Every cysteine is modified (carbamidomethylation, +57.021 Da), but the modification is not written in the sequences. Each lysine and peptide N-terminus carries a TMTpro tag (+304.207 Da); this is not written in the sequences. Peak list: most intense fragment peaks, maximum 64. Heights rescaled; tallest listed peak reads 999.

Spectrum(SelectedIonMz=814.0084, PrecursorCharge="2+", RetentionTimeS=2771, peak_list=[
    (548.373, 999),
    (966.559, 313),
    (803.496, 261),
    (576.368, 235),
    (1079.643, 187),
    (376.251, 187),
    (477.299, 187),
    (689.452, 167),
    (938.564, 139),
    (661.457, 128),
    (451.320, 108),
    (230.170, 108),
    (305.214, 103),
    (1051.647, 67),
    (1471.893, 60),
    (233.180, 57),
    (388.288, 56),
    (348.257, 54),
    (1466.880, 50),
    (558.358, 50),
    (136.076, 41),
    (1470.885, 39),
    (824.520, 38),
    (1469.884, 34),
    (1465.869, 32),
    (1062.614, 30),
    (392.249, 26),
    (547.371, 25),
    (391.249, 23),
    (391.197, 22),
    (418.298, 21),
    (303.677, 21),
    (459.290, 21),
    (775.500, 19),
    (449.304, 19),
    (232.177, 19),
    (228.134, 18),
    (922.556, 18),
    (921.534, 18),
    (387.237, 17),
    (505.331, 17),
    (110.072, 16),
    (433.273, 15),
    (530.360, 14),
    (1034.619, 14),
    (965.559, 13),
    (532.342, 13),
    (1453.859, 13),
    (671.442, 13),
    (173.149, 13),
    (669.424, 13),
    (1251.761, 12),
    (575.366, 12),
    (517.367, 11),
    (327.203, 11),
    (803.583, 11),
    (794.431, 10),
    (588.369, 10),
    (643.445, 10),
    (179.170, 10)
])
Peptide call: ATVLNYLPK
Chance of being right: 99%
Modified residues: only the fixed ones; Molecular formula: C64[13C]14H129N13[15N]4O19; Monoisotopic mass: 1626.0002 Da; Precursor error: +1.3 ppm; Share of listed intensity explained: 82%
Matched peaks:
- y2+, 548.373
- b6+, 966.559
- b5+, 803.496
- b3+, 576.368
- b7+, 1079.643
- b1+, 376.251
- b2+, 477.299
- b4+, 689.452
- y5+, 938.564
- y3+, 661.457
- y1+, 451.320
- tag ion, 305.214
- y6+, 1051.647
- a1+, 348.257
- b3-H2O+, 558.358
- imm. Y, 136.076
- y4+, 824.520
- b7-NH3+, 1062.614
- int(LNY), 391.197
- b2-H2O+, 459.290
- a5+, 775.500
- a2+, 449.304
- int(LN), 228.134
- y5-NH3+, 921.534
- y2-H2O+, 530.360
- y6-NH3+, 1034.619
- b4-H2O+, 671.442
- y8+, 1251.761
- int(VLN), 327.203
- y3-H2O+, 643.445

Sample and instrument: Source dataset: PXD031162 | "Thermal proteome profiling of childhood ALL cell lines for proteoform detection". Taxonomy: Homo sapiens. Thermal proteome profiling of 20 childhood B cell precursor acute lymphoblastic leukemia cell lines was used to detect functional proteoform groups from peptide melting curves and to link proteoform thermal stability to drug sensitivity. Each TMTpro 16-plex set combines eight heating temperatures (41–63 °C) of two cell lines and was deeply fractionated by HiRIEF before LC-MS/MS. Recorded for this sample: material: cells; health: childhood B cell precursor acute lymphoblastic leukemia; extract: soluble protein after heat treatment; fraction: 56. Proteolysis was carried out with trypsin. Spectra were acquired by HCD fragmentation; the instrument was Q Exactive HF.